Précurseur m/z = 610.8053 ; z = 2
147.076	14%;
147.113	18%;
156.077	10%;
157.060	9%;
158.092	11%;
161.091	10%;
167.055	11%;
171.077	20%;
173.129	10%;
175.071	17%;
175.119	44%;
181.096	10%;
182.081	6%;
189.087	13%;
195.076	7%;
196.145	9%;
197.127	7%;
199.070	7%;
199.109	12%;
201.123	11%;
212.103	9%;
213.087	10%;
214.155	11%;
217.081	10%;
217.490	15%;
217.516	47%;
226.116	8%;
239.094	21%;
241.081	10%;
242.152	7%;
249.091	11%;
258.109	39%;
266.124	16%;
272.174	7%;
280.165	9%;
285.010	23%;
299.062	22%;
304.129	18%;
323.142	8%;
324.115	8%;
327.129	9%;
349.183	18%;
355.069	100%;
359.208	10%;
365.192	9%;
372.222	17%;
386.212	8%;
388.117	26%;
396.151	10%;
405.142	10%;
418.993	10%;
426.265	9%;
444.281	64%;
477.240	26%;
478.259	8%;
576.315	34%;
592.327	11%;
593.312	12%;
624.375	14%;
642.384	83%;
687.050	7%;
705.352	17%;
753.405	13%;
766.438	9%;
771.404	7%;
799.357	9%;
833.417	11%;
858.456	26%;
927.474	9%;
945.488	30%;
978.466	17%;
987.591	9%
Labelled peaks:
| m/z | ion |
|---|---|
| 147.113 | y(1) |
| 444.281 | y(4) |
| 642.384 | y(6) |
| 386.212 | y(7)++ |
| 858.456 | y(8) |
| 945.488 | y(9) |
| 175.071 | b(2) |
| 624.375 | y(6)-H2O |
| 927.474 | y(9)-H2O |
| 157.060 | b(2)-H2O |
| 258.109 | b(3)-H2O |
| 147.076 | a(2) |
Candidates:
1. SSTSSEPTPTVK [99%]
Modifications: none; Chemical formula: C50H85N13O22; Precursor mass error: +2.3 ppm; Matched intensity: 27%; Backbone bonds with an ion: 7 of 11; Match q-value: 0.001; Species: Homo sapiens; Measured neutral mass: 1219.596 Da

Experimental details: Derived from Homo sapiens. Conditions of this sample: material: cells; extract: streptavidin pull-down of biotinylated proteins. enzyme=trypsin. For these measurements the instrument was Q Exactive HF. Fragment peaks have been charge-reduced to 1+ wherever their charge could be determined.